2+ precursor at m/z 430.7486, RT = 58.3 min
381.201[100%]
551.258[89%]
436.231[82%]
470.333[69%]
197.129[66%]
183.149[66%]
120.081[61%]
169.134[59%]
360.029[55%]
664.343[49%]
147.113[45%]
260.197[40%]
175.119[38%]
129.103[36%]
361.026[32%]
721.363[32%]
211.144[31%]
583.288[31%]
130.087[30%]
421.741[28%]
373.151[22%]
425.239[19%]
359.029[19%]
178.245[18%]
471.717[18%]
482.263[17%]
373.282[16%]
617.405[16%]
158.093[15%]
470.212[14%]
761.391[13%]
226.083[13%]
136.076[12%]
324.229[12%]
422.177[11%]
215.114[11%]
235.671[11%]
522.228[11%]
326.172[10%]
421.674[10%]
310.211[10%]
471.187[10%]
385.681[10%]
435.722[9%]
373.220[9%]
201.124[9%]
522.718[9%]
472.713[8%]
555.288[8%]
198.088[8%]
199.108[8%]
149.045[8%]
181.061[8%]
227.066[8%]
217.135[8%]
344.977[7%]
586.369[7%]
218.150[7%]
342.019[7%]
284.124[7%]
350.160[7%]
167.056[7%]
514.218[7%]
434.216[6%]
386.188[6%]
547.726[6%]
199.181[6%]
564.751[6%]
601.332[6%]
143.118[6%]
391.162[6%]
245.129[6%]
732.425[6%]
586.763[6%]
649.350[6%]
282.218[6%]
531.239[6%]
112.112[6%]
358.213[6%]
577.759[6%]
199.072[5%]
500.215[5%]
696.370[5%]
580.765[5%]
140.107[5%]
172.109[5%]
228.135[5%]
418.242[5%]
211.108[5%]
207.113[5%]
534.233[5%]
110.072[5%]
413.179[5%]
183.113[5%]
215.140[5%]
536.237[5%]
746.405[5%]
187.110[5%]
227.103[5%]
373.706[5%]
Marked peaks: y1 at 147.113 | y2 at 260.197 | y3 at 373.282 | y4 at 470.333 | y4²⁺ at 235.671 | y5 at 617.405 | y6 at 732.425 | b3 at 391.162 | y1-H2O at 129.103 | y1-NH3 at 130.087 | b2-H2O at 226.083 | b2-NH3 at 227.066 | b3-H2O at 373.151 | b4-NH3 at 471.187 | b5-H2O at 583.288 | b6-H2O at 696.370 | precursor-H2O²⁺ at 421.741 | int PLL at 324.229 | int FPL at 358.213 | immonium F at 120.081
Possible identities:
1) QDFPLLK (confident, 99%)
Mods: none
Chemical formula: C41H65N9O11
Explained intensity: 27%
Order not fixed by the main ion series: none

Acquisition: Derived from Moorella thermoacetica ATCC 39073. Enzyme used for proteolysis: trypsin. Acquisition details: instrument Orbitrap Fusion Lumos, fragmentation HCD.